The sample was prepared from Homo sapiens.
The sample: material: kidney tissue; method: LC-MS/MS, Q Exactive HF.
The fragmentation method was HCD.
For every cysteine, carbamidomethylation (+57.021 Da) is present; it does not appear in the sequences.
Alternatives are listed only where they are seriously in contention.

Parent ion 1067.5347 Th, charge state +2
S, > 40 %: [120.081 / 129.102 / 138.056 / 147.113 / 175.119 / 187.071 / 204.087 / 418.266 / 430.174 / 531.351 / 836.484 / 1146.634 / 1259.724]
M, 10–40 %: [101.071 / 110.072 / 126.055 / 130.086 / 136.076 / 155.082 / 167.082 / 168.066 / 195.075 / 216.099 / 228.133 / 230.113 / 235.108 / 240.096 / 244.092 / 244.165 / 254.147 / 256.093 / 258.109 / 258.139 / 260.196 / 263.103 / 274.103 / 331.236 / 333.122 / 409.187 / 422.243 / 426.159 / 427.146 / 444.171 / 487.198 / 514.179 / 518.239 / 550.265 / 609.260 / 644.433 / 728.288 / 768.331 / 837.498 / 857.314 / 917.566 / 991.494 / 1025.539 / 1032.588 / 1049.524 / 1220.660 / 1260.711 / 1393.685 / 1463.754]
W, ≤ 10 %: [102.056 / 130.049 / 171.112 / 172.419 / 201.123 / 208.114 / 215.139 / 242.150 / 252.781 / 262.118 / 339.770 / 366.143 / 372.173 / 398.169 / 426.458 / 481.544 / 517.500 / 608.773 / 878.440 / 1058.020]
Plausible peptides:
* QEGESSQQLNDSSVIISALK as its M+1 isotope: 80%
* QEGESSQQ[Deamidated]LNDSSVIISALK: 10%
Deamidation and a 13C precursor both add about 1 Da.
Protein match: Prostaglandin E synthase 2 (PTGES2, Q9H7Z7)
Peak labels (best match): 101.071 a(1) | 102.056 immonium E | 129.102 y(1)-H2O | 130.086 y(1)-NH3 | 147.113 y(1) | 230.113 a(2) | 240.096 b(2)-H2O | 256.093 internal GES-H2O | 258.109 b(2) | 260.196 y(2) | 274.103 internal GES | 331.236 y(3) | 418.266 y(4) | 426.159 b(4)-H2O | 427.146 b(4)-NH3 | 444.171 b(4) | 514.179 b(5)-NH3 | 531.351 y(5) | 644.433 y(6) | 728.288 b(7)-H2O | 917.566 y(9) | 1032.588 y(10) | 1058.020 p-H2O++ | 1146.634 y(11) | 1259.724 y(12)